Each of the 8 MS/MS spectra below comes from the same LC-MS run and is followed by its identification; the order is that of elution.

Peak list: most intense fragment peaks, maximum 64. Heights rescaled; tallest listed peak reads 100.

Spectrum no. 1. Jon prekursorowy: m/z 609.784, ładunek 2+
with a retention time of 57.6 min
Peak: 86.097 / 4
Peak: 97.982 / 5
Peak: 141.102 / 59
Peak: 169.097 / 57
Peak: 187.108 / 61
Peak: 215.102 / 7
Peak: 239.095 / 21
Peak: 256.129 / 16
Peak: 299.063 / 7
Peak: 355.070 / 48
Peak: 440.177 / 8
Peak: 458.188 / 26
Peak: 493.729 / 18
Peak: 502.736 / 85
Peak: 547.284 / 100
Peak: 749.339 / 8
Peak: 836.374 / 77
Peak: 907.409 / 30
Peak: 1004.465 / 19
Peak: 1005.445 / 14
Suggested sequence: DVPASSDPTSSR (very likely)
Share of listed intensity explained: 84%
Peak labels:
| m/z | ion |
|---|---|
| 547.284 | y5 |
| 749.339 | y7 |
| 836.374 | y8 |
| 907.409 | y9 |
| 1004.465 | y10 |
| 502.736 | y10(2+) |
| 215.102 | b2 |
| 493.729 | y10-H2O(2+) |
| 187.108 | a2 |
| 141.102 | internal PA-CO |
| 169.097 | internal PA |
| 256.129 | internal PAS |
| 458.188 | internal PASSD |

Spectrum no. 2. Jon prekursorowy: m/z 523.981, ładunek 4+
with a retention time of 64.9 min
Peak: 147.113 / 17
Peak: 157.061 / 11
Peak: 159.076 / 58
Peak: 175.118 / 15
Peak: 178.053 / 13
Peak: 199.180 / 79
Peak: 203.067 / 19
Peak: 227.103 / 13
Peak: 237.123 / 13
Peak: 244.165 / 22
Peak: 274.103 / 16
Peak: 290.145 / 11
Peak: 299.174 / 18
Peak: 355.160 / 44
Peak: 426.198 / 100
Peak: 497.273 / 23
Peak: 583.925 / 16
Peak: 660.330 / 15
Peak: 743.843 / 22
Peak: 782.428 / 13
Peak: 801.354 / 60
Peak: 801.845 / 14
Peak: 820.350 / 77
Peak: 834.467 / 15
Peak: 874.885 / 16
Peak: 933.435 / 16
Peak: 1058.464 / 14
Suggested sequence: ASDAFDSAKEHGEDAQESAK (very likely)
Share of listed intensity explained: 25% | Taxon: Caenorhabditis elegans
Peak labels:
| m/z | ion |
|---|---|
| 147.113 | y1 |
| 743.843 | y14(2+) |
| 801.354 | y15(2+) |
| 874.885 | y16(2+) |
| 159.076 | b2 |
| 274.103 | b3 |

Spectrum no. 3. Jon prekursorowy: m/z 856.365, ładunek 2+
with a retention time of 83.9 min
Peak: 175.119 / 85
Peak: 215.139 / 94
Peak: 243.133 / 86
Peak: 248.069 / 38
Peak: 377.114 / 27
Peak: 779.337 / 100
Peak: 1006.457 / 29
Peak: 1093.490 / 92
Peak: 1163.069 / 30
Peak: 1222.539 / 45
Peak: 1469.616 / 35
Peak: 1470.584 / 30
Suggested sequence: LESC[Carbamidomethyl]ESNIC[Carbamidomethyl]SEIDR (very likely)
Share of listed intensity explained: 91% | Taxon: Caenorhabditis elegans
Peak labels:
| m/z | ion |
|---|---|
| 175.119 | y1 |
| 779.337 | y6 |
| 1006.457 | y8 |
| 1093.490 | y9 |
| 1222.539 | y10 |
| 1469.616 | y12 |
| 243.133 | b2 |
| 215.139 | a2 |
| 248.069 | internal SC[Carbamidomethyl] |
| 377.114 | internal ESC[Carbamidomethyl] |

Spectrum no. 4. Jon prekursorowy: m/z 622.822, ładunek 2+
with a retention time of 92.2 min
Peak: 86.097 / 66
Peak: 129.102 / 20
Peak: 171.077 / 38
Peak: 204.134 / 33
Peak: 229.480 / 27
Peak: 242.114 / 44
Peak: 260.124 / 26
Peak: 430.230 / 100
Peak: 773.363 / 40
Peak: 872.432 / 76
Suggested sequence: TSALVDLDPEGK (very likely)
Share of listed intensity explained: 94% | Taxon: Caenorhabditis elegans
Peak labels:
| m/z | ion |
|---|---|
| 204.134 | y2 |
| 430.230 | y4 |
| 773.363 | y7 |
| 872.432 | y8 |
| 260.124 | b3 |
| 129.102 | y1-H2O |
| 171.077 | b2-H2O |
| 242.114 | b3-H2O |
| 86.097 | Imm-L/I |

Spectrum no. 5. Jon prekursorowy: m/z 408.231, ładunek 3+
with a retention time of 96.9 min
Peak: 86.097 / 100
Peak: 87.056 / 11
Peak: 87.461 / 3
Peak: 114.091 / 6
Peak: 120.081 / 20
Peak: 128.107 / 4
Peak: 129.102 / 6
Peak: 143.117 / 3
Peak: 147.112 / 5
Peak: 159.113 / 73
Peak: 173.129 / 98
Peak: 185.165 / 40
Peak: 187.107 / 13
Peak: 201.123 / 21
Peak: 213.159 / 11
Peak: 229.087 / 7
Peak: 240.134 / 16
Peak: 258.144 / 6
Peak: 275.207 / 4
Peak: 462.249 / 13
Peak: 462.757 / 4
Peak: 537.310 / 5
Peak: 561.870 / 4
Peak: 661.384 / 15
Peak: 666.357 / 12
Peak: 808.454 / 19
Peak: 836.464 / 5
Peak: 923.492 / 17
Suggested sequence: SVISGLESFRK (near certain)
Share of listed intensity explained: 85%
Peak labels:
| m/z | ion |
|---|---|
| 147.112 | y1 |
| 537.310 | y4 |
| 666.357 | y5 |
| 836.464 | y7 |
| 923.492 | y8 |
| 462.249 | y8(2+) |
| 187.107 | b2 |
| 129.102 | y1-H2O |
| 159.113 | a2 |
| 173.129 | internal IS-CO |
| 185.165 | internal VI-CO |
| 201.123 | internal IS |
| 213.159 | internal VI |
| 240.134 | internal ISG-H2O |
| 258.144 | internal ISG |
| 86.097 | Imm-L/I |
| 120.081 | Imm-F |

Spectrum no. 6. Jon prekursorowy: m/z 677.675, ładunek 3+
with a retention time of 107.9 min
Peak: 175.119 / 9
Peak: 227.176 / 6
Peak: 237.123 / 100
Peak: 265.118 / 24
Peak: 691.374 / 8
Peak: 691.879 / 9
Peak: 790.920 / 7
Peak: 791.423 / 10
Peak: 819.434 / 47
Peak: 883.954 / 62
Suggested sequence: TYEGAQFQYGIMRPLTR (very likely)
Share of listed intensity explained: 98% | Taxon: Caenorhabditis elegans
Peak labels:
| m/z | ion |
|---|---|
| 175.119 | y1 |
| 691.374 | y11(2+) |
| 790.920 | y13(2+) |
| 819.434 | y14(2+) |
| 883.954 | y15(2+) |
| 265.118 | b2 |
| 237.123 | a2 |
| 691.879 | y11(2+) 13C |
| 791.423 | y13(2+) 13C |

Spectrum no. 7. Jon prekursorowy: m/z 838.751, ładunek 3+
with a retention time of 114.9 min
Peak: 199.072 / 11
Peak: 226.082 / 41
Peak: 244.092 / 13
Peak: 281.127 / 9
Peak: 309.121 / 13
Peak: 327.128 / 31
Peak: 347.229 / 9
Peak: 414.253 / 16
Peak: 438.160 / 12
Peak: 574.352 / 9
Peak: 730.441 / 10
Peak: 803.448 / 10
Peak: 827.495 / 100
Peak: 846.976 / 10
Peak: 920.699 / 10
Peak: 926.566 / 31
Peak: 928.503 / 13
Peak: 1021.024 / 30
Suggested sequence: ENTEGEYSGIEHEIVPGVVQSIK (very likely)
Share of listed intensity explained: 77% | Taxon: Caenorhabditis elegans
Peak labels:
| m/z | ion |
|---|---|
| 347.229 | y3 |
| 574.352 | y5 |
| 730.441 | y7 |
| 827.495 | y8 |
| 414.253 | y8(2+) |
| 926.566 | y9 |
| 1021.024 | y19(2+) |
| 244.092 | b2 |
| 226.082 | b2-H2O |
| 327.128 | b3-H2O |

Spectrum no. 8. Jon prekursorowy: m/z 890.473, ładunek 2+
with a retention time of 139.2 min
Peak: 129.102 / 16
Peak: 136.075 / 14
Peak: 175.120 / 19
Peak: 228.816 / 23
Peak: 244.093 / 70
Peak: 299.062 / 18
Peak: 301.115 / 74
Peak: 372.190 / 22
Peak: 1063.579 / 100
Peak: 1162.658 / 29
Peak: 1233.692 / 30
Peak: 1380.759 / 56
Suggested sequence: NEGVFAVYNGLSAGLLR (very likely)
Share of listed intensity explained: 88% | Taxon: Caenorhabditis elegans
Peak labels:
| m/z | ion |
|---|---|
| 175.120 | y1 |
| 1063.579 | y10 |
| 1162.658 | y11 |
| 1233.692 | y12 |
| 1380.759 | y13 |
| 244.093 | b2 |
| 301.115 | b3 |
| 372.190 | internal NGLS |
| 136.075 | Imm-Y |

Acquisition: Species sampled: Caenorhabditis elegans. Sample details: material: whole animals, neuronal proteins labelled by TurboID; genotype: pkc-1(nj3) loss of function; pan-neuronal TurboID; time: young adult; extract: streptavidin-enriched proteins, total peptides. The digest was prepared with trypsin. Acquisition: HCD on Q Exactive HF.